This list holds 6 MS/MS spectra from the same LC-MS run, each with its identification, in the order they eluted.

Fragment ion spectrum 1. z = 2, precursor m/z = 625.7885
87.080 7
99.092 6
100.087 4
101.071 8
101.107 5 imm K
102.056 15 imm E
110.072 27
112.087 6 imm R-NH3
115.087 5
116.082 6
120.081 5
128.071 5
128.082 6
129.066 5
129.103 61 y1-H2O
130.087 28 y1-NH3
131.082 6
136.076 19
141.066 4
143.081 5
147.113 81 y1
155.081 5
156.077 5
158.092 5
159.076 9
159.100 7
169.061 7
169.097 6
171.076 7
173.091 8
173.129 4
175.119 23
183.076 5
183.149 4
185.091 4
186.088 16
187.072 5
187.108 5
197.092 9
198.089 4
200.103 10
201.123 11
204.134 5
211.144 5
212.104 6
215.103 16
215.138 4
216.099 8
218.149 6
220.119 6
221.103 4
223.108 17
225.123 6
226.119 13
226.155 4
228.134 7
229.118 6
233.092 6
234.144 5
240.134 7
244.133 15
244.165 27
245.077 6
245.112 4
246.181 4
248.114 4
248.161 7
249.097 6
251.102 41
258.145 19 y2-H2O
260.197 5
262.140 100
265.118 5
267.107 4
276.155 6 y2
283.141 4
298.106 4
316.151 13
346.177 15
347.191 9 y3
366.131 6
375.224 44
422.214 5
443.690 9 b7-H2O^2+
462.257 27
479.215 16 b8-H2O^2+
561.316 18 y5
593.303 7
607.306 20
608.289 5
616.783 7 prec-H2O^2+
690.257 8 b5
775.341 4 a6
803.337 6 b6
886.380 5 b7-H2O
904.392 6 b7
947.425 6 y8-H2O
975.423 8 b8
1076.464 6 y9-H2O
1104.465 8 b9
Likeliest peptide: REDEC[Carbamidomethyl]LTAEK
ID confidence: 0.99
Lower-ranked matches: none
Molecular formula: C49H83N15O21S
Monoisotopic mass: 1249.5609 Da
Bonds covered: 5 of 9
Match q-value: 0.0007
Taxon: Caenorhabditis elegans
Precursor neutral mass: 1249.562 Da

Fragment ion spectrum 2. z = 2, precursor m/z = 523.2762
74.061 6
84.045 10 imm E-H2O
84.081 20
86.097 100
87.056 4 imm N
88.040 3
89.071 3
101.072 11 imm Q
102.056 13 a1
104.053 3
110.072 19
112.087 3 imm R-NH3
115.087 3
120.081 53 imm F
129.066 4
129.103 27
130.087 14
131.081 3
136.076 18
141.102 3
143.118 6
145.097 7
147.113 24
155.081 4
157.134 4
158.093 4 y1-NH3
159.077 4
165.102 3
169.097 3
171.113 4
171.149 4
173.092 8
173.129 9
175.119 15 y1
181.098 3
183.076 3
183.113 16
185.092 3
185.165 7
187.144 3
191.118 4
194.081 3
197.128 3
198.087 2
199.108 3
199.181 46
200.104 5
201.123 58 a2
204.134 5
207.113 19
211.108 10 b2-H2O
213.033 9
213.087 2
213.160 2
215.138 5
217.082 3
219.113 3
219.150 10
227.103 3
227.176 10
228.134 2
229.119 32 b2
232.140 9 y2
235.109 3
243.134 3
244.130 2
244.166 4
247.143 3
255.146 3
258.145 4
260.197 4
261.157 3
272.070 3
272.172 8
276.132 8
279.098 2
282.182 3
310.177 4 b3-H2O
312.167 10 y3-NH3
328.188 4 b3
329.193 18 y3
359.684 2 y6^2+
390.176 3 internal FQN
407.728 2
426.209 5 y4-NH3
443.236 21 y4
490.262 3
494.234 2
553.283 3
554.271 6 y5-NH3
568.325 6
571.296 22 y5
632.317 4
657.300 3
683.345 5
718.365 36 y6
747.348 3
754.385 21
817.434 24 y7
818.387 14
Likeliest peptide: EVVFQNPGR
ID confidence: 0.99
Lower-ranked matches: none
Molecular formula: C46H72N14O14
Monoisotopic mass: 1044.5352 Da
Bonds covered: 7 of 8
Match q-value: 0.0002
Taxon: Caenorhabditis elegans
Precursor neutral mass: 1044.538 Da

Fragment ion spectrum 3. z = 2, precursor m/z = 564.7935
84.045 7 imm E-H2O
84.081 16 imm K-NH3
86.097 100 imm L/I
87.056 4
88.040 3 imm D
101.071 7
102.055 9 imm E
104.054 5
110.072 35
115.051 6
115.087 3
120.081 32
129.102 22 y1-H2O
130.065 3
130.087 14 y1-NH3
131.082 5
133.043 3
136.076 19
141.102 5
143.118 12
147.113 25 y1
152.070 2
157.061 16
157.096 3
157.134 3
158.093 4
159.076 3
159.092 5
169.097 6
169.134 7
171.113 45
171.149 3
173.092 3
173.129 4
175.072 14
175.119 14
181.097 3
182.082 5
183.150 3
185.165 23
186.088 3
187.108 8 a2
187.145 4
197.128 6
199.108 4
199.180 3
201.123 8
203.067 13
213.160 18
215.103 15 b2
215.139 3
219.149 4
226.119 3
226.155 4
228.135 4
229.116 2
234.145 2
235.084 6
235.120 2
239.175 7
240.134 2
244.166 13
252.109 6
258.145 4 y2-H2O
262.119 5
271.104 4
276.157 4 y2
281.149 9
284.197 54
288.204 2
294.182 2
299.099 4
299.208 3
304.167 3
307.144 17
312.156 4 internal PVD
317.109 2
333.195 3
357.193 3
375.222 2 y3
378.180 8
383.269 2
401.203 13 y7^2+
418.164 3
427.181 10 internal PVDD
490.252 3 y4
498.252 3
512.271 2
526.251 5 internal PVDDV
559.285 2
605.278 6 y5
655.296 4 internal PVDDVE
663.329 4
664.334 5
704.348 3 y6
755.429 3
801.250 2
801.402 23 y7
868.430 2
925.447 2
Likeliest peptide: VDIPVDDVEK
ID confidence: 0.99
Lower-ranked matches: none
Molecular formula: C49H81N11O19
Monoisotopic mass: 1127.5710 Da
Bonds covered: 8 of 9
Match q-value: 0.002
Taxon: Caenorhabditis elegans
Precursor neutral mass: 1127.572 Da

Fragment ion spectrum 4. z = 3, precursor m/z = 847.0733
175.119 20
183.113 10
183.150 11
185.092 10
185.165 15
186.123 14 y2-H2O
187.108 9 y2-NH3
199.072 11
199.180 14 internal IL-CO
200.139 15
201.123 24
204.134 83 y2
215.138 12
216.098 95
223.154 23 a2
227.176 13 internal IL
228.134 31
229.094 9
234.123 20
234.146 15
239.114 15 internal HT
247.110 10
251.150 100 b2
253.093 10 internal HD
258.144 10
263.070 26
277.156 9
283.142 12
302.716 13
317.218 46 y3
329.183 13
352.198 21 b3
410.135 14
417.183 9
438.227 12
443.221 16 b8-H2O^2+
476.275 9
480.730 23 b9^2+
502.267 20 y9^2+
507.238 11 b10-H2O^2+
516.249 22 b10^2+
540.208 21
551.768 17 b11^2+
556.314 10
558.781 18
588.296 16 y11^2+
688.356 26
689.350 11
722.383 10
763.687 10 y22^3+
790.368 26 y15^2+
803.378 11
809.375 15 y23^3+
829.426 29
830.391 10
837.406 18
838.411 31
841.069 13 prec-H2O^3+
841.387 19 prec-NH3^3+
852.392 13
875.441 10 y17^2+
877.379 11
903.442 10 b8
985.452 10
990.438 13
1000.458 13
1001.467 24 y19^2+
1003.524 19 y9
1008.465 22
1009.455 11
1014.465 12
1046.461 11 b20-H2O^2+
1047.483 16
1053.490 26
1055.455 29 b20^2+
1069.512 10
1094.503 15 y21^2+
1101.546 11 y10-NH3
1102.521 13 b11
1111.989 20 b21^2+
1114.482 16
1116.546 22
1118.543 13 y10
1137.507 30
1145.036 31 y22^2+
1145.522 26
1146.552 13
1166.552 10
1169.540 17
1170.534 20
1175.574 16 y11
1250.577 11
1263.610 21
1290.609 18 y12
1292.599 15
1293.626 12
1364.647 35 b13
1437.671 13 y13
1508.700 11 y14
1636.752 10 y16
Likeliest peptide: LHTGEHDLGAAFDGDGDRNMILGK
ID confidence: 0.99
Lower-ranked matches: none
Molecular formula: C107H167N33O37S
Monoisotopic mass: 2538.1921 Da
Bonds covered: 16 of 23
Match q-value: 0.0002
Taxon: Caenorhabditis elegans
Precursor neutral mass: 2538.198 Da

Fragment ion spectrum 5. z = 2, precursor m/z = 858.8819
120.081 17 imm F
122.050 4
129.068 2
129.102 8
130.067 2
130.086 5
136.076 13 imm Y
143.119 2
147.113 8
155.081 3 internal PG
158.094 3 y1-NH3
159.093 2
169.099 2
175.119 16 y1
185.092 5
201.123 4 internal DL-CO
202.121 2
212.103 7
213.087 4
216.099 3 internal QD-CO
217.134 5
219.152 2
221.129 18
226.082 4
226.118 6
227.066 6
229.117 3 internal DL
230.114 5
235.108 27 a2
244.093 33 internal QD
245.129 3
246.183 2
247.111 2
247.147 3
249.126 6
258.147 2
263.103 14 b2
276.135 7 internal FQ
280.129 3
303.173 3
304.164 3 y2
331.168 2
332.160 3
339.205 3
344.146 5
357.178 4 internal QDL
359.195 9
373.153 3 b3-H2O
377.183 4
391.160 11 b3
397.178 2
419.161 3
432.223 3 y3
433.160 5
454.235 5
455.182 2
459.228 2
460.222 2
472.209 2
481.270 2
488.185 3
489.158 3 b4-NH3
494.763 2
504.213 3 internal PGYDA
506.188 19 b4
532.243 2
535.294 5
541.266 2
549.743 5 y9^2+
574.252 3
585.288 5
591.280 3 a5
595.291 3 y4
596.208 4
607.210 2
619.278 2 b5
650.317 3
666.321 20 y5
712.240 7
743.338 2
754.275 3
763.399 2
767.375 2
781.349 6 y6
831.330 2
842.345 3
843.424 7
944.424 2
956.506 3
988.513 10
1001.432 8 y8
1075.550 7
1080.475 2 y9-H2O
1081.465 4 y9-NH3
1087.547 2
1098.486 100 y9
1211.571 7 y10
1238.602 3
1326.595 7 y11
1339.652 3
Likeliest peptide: DFQDLPGYDAYQER
ID confidence: 0.99
Lower-ranked matches: none
Molecular formula: C76H105N19O27
Monoisotopic mass: 1715.7427 Da
Bonds covered: 11 of 13
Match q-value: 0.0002
Taxon: Caenorhabditis elegans
Precursor neutral mass: 1715.749 Da

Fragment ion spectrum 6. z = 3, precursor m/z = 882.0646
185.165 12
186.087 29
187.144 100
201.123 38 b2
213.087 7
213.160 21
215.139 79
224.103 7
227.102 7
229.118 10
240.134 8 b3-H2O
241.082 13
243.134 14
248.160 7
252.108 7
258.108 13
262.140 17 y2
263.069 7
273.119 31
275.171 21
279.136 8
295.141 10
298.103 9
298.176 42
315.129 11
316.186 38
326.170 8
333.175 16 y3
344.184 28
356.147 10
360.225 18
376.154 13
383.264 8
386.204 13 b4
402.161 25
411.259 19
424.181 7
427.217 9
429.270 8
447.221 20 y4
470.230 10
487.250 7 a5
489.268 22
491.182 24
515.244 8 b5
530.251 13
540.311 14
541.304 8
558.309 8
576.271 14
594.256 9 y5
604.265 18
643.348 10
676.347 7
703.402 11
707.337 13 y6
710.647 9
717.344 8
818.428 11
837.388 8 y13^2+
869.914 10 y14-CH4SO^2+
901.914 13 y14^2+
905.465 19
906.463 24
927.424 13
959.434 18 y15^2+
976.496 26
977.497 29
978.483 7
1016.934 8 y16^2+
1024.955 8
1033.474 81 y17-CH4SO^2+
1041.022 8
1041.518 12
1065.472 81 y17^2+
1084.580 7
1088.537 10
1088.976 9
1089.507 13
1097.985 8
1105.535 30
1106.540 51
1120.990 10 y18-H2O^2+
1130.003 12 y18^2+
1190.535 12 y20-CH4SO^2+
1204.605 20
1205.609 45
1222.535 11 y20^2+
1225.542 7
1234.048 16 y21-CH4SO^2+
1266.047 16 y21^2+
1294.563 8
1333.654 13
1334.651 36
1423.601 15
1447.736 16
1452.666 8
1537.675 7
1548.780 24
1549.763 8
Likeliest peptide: ISGQEPDDEEYREFLELM[Oxidation]NADK
ID confidence: 0.99
Lower-ranked matches: none
Molecular formula: C112H170N28O44S
Monoisotopic mass: 2643.1646 Da
Bonds covered: 13 of 21
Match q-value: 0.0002
Taxon: Caenorhabditis elegans
Precursor neutral mass: 2643.172 Da
Another precursor seems to contribute: TITLEVEASDTIENVK/2 at m/z 881.46, with 215.139 (b2); 316.186 (b3); 360.225 (y3); 429.270 (b4); 489.268 (y4); 703.402 (y6); 818.428 (y7); 976.496 (y9); 1105.535 (y10); 1204.605 (y11); 1333.654 (y12)

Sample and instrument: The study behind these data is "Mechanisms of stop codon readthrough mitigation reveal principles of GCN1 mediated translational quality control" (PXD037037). The study covers Caenorhabditis elegans and Homo sapiens. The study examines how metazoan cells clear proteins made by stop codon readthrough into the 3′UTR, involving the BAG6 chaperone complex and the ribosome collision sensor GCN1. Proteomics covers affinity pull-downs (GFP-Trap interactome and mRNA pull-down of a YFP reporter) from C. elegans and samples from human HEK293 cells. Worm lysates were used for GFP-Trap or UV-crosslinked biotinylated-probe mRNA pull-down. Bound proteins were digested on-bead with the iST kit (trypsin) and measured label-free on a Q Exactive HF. Digestion enzyme: trypsin. Instrument and fragmentation method: Q Exactive HF, HCD.